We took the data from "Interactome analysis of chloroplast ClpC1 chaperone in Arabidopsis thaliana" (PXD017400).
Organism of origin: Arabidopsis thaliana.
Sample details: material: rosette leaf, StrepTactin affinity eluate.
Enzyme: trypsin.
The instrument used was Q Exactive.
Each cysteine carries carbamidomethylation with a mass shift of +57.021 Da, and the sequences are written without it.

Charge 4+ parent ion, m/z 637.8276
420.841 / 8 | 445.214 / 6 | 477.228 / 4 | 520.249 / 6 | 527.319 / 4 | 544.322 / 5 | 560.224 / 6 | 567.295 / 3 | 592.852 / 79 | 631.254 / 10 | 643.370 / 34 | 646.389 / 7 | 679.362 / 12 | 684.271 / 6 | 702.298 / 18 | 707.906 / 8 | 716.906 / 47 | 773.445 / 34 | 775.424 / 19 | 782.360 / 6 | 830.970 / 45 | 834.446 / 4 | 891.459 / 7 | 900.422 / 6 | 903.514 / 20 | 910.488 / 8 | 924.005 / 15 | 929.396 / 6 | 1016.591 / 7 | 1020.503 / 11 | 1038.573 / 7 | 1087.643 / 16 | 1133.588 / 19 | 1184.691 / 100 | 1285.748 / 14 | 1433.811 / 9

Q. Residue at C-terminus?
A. Lysine, written K.

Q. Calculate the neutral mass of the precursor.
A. 2547.281 Da. Working: subtract the proton mass 1.00728 from the m/z, then multiply by 4.

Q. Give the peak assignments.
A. y5 (646.389), y6 (775.424), y7 (903.514), y8 (1016.591), y9 (1087.643), y9++ (544.322), y10 (1184.691), y10++ (592.852), y11 (1285.748), y11++ (643.370), y12++ (716.906), y13++ (773.445), y14++ (830.970), y15++ (924.005), b5 (560.224), b6 (631.254), b7 (702.298), y12-H2O++ (707.906), b7-H2O (684.271)

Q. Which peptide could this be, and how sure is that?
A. SDELDAAWDLFTPALKELEEKK, probability 99%

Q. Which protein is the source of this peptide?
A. Glucose-6-phosphate 1-dehydrogenase 1, chloroplastic (G6PD1, Q43727), residues 522 to 543 (not unique: other genes encoding it, 4).

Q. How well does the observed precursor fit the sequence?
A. The calculated m/z equals 637.8259; accordingly, the error equals +2.7 ppm.

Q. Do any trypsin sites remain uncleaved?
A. Missed cleavage count: 2; located after K16 and K21.